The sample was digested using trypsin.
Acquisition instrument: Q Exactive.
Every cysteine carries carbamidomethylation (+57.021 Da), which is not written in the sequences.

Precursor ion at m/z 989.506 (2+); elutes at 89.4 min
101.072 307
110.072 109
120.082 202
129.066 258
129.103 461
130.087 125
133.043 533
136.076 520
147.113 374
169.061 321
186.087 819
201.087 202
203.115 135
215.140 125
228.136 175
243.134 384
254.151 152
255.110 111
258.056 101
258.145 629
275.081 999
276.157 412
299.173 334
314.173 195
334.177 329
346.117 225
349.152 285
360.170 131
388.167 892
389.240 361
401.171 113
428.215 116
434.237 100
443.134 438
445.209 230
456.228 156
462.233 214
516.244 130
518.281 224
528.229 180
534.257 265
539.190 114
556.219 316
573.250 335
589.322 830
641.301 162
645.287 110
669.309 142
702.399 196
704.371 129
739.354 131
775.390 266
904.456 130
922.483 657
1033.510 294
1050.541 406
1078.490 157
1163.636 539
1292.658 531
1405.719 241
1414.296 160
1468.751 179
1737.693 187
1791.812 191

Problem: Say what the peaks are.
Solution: imm(Q) 101.072, y1-18 129.103, y1-17 130.087, imm(C(cam)) 133.043, imm(Y) 136.076, y1 147.113, b2-17 169.061, b2 186.087, int AE 201.087, int LE-28 215.140, int NL 228.136, int LE 243.134, y2-18 258.145, int CN 275.081, y2 276.157, int IQG 299.173, int IAE 314.173, int GYI 334.177, b3 346.117, int QGY 349.152, int CNL 388.167, y3 389.240, int EIQG 428.215, b4-17 443.134, int IQGY 462.233, y4 518.281, b5-17 556.219, b5 573.250, y5 589.322, b6-17 669.309, y6 702.399, y8 922.483, y9-17 1033.510, y9 1050.541, y10 1163.636, y11 1292.658

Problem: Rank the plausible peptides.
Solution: GQCNLLEIQGYIAEIEK
Chance of being right: 0.99
Other candidates: none in contention